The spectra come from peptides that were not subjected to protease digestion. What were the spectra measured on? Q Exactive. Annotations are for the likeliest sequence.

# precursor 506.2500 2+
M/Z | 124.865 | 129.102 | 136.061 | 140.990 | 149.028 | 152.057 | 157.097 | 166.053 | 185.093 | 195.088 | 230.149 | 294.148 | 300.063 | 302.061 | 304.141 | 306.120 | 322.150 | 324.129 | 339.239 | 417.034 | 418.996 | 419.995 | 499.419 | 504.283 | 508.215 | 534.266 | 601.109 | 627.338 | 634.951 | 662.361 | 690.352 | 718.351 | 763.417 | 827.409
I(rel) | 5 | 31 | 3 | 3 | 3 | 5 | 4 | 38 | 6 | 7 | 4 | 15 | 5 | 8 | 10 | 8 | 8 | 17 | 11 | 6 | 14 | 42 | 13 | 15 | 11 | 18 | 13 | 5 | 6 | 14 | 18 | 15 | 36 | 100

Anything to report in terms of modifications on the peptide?
Yes, it bears oxidation on M9.

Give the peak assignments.
a2 = 157.097, y1 = 166.053, b2 = 185.093, internal-HG = 195.088, y2-CH4SO = 230.149, y2 = 294.148, b3-H2O = 304.141, internal-HGE-H2O = 306.120, b3 = 322.150, internal-HGE = 324.129, internal-PIK = 339.239, y4 = 504.283, b5 = 508.215, y6 = 690.352, b7 = 718.351, y7 = 827.409

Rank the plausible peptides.
#1 SPHGEPIKM[+15.9949] (almost certain, 99%)

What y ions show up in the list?
y1, y2, y4, y6 and y7.

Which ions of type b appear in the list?
b2, b3, b5 and b7.

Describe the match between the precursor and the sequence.
The calculated m/z comes out at 506.2500, for an error of -0.1 ppm.